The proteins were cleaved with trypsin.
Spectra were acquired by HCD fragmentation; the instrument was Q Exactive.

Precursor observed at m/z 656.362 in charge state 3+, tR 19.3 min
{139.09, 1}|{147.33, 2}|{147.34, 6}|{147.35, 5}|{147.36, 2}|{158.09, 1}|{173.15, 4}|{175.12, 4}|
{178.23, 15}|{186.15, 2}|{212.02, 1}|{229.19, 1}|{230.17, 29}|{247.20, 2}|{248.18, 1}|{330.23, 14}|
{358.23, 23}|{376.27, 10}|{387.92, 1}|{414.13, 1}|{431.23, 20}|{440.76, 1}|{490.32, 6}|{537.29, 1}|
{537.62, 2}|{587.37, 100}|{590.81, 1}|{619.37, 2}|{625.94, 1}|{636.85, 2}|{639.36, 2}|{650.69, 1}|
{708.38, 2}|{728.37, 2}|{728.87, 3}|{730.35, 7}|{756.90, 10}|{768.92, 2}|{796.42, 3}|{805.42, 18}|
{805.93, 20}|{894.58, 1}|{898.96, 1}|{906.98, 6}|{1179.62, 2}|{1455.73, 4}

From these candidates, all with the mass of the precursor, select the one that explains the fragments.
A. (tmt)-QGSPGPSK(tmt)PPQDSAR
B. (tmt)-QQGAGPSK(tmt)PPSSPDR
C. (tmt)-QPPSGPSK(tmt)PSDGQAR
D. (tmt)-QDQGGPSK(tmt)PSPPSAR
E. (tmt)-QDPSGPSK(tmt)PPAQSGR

C.

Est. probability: 99%
Ions assigned: y1-NH3 = 158.09, y1 = 175.12, cleaved tag = 230.17, a1 = 330.23, b1 = 358.23, y4 = 431.23, b8(2+) = 619.37, b4 = 639.36, precursor-NH3(3+) = 650.69, y12(2+) = 708.38, y7 = 730.35, y13(2+) = 756.90, b11(2+) = 768.92, y14-H2O(2+) = 796.42, y14(2+) = 805.42, y14(2+) 13C = 805.93